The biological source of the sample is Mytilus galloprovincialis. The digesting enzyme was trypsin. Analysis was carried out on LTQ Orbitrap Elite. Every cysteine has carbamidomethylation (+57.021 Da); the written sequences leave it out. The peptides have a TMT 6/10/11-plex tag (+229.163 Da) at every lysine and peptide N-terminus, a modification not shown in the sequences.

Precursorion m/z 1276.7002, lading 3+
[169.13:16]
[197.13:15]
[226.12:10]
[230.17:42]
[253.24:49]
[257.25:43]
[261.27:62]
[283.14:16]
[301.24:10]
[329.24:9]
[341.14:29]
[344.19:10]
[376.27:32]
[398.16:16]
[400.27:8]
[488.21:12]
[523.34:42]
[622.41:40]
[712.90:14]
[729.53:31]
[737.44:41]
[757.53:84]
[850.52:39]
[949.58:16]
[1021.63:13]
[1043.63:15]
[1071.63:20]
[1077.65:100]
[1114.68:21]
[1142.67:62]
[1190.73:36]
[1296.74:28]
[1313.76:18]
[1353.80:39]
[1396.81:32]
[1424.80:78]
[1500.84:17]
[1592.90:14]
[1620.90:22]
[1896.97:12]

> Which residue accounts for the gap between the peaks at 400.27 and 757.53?
Gap of 357.26 observed, consistent with residue mass 357.26 for lysine (K) with a TMT 6/10/11-plex tag.

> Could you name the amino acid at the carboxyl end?
The residue is lysine (K).

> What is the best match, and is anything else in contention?
VAKPGCAPGQPVFYGPQDFYIGAVIDVFK
Est. probability: 0.99
Lower-ranked matches: none

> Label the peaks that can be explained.
int PV-CO 169.13; int PV 197.13; int QP 226.12; cleaved tag 230.17; int PGQ 283.14; a1+ 301.24; b1+ 329.24; int PQD 341.14; int PVF 344.19; y1+ 376.27; int GPQD 398.16; b2+ 400.27; int PQDF 488.21; y2+ 523.34; y3+ 622.41; b10++ 712.90; a3+ 729.53; y4+ 737.44; b3+ 757.53; y5+ 850.52; y6+ 949.58; a6+ 1043.63; b6+ 1071.63; y8+ 1077.65; a7+ 1114.68; b7+ 1142.67; y9+ 1190.73; b9+ 1296.74; y10+ 1353.80; a10+ 1396.81; b10+ 1424.80

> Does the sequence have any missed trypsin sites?
None were missed.

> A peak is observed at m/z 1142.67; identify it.
The m/z 1142.67 peak is b7+, meaning the first 7 residues (VAKPGCA), charge 1+.

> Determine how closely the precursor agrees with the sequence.
Taking 1276.6982 as the calculated m/z, the error equals +1.5 ppm.